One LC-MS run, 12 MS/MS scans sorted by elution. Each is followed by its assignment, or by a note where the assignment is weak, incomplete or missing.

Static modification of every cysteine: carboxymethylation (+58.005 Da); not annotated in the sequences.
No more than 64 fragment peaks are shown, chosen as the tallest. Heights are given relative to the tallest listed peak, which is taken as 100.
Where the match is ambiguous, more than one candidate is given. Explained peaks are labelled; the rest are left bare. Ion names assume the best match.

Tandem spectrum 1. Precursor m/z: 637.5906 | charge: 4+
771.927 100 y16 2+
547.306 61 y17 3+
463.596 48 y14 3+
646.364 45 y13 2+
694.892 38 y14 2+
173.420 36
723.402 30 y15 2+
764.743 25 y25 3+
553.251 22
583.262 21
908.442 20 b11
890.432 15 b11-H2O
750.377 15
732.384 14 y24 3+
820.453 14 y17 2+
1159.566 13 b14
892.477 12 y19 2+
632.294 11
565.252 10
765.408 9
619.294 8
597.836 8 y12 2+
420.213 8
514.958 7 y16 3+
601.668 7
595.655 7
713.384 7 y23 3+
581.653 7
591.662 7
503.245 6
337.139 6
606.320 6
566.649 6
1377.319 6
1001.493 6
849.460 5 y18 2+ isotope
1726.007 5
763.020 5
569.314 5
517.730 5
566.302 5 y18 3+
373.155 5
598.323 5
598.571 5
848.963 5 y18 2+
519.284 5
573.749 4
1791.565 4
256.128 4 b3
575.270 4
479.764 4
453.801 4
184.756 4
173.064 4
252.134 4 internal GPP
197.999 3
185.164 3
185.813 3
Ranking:
1. TGPPGPSGISGPPGPPGPAGKEGLRGPR - 90%
PTMs: none
Error: -0.8 ppm
Precursor neutral mass: 2546.333 Da

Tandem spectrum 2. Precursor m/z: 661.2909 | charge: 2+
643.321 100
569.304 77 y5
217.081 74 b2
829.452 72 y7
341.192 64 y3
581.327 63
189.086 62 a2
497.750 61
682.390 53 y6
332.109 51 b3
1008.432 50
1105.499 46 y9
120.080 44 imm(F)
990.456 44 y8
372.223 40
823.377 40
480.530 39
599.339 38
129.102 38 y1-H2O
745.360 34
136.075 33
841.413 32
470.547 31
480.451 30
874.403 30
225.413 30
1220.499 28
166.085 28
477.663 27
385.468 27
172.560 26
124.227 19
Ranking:
1. SEDCFILDHGK - 99%
PTMs: only the fixed ones
Error: +1.2 ppm
Precursor neutral mass: 1320.567 Da

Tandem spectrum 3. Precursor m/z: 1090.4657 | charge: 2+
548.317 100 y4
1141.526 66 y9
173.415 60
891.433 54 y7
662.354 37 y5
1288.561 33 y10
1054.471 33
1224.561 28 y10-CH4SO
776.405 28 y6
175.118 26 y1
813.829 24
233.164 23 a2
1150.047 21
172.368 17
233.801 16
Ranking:
1. FLGSNDEEM[Oxidation]SYDNNPYIR - 90%
PTMs: oxidation on M9
Error: +0.2 ppm
Precursor neutral mass: 2178.917 Da

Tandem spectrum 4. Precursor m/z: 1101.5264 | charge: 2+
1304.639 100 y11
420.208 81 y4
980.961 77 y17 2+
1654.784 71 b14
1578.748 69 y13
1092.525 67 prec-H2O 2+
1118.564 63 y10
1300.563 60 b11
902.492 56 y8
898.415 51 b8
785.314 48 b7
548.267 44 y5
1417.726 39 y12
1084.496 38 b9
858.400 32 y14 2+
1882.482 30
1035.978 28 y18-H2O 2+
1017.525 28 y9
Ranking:
1. LQSGTHCLWTDQLLQGSEK - 99%
PTMs: only the fixed ones
Error: -1.8 ppm
Precursor neutral mass: 2201.038 Da

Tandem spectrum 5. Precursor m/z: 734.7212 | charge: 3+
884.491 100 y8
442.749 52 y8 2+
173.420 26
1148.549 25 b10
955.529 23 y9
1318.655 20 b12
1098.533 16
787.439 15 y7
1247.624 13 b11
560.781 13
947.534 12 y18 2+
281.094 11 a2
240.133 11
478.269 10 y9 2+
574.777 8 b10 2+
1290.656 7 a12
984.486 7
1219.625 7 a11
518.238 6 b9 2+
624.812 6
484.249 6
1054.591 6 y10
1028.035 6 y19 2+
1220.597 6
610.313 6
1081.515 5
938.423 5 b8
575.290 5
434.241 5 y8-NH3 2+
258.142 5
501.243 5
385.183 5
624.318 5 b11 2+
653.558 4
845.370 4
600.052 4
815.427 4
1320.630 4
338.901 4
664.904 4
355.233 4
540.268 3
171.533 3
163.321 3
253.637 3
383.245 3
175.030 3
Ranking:
1. FCGTFRPAPLVAPGNQVTLR - 90%
PTMs: only the fixed ones
Error: +0.1 ppm
Precursor neutral mass: 2201.142 Da

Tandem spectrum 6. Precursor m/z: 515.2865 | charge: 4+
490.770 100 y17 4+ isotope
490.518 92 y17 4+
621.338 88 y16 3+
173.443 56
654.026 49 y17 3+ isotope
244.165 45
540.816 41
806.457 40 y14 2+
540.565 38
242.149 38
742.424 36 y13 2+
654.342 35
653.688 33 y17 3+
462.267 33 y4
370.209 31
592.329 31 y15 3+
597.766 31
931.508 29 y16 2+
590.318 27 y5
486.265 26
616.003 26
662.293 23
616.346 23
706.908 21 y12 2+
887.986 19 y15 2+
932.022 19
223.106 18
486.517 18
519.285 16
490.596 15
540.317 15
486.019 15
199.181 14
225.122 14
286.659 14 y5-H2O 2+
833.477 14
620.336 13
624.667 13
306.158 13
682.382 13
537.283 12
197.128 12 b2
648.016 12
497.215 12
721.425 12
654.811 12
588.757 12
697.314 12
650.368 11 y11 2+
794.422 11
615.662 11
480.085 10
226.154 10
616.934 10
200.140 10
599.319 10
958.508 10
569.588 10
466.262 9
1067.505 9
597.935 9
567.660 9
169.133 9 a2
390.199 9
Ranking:
1. VPSYQALLRGVFHQTVSR - 99%
PTMs: none
Error: -0.1 ppm
Precursor neutral mass: 2057.117 Da

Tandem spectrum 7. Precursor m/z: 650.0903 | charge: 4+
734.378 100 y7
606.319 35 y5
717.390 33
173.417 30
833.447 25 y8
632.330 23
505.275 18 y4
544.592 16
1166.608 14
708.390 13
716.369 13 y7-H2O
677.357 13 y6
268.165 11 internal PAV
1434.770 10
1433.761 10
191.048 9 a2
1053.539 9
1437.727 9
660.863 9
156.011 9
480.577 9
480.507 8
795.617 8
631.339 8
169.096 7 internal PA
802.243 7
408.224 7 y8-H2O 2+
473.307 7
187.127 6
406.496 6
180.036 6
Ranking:
1. GCPAVLPIDHVYGTLGIVGATTTQR - 60%
Precursor neutral mass: 2596.332 Da

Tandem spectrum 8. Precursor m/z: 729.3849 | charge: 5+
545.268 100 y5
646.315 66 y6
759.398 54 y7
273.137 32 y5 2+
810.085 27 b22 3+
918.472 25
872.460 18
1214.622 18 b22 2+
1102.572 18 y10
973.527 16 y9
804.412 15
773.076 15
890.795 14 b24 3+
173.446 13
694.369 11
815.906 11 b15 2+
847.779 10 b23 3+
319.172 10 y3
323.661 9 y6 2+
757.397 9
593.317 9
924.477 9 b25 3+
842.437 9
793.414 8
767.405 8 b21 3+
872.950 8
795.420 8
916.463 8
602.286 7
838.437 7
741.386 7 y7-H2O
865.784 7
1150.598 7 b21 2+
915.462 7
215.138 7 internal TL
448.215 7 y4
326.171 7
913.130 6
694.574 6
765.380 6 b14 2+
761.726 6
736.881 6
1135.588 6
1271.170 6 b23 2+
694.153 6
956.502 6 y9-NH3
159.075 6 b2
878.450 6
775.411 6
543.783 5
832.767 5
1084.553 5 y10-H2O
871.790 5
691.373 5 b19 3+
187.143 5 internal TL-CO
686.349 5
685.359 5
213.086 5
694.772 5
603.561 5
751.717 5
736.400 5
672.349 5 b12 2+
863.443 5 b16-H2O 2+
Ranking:
1. SAPSLRPKDYEVDATLKSLNNQIETLLTPEGSR - 99%
PTMs: none
Error: -0.5 ppm
Precursor neutral mass: 3641.888 Da

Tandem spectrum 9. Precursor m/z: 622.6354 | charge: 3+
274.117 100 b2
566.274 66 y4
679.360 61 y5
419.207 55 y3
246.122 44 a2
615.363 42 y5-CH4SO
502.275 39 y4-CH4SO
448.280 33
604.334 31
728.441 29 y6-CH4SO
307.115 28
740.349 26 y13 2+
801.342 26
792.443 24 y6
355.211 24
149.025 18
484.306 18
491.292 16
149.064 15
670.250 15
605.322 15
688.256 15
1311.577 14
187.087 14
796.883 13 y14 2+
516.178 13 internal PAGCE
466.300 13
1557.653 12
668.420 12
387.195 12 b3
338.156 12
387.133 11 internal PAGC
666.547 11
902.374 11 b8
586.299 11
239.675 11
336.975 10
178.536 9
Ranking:
1. SWLPAGCETAILFPM[Oxidation]R - 90%
PTMs: oxidation on M15
Error: -0.4 ppm
Precursor neutral mass: 1864.884 Da

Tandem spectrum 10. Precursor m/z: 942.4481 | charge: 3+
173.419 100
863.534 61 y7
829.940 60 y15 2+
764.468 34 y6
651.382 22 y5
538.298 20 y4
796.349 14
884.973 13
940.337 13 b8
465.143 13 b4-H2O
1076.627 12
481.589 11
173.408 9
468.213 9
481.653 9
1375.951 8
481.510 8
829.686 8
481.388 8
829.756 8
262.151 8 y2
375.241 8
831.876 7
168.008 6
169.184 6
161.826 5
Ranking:
1. GCYTVDNEVQPSGPEDNVVIIYLSR - 90%
PTMs: only the fixed ones
Error: -0.0 ppm
Precursor neutral mass: 2824.322 Da

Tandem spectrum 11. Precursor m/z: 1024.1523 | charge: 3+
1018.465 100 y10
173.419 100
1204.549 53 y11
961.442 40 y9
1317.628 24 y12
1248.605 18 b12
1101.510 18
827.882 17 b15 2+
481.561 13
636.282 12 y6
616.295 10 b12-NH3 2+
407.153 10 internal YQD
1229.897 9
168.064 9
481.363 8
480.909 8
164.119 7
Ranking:
1. FSSHVSGTLGQFYQDVLWGPLDTADDSK - 90%
PTMs: none
Error: -0.2 ppm
Precursor neutral mass: 3069.435 Da

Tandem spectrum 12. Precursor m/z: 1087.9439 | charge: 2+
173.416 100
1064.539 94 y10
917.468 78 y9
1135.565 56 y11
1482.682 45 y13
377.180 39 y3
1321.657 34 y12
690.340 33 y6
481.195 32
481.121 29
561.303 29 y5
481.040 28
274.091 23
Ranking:
1. DQGSCGSCWAFGAVEAISDR - 90%
PTMs: only the fixed ones
Error: +2.4 ppm
Precursor neutral mass: 2173.873 Da

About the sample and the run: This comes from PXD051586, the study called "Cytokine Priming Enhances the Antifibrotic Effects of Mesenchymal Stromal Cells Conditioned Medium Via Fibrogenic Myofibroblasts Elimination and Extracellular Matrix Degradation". Organism(s): Homo sapiens. Sample conditions: strain: adipose-derived mesenchymal stromal cells; material: conditioned medium; treatment: none (resting); extract: proteins retained on 3 kDa filter. The sample was digested using trypsin. Spectra were acquired on Orbitrap Fusion.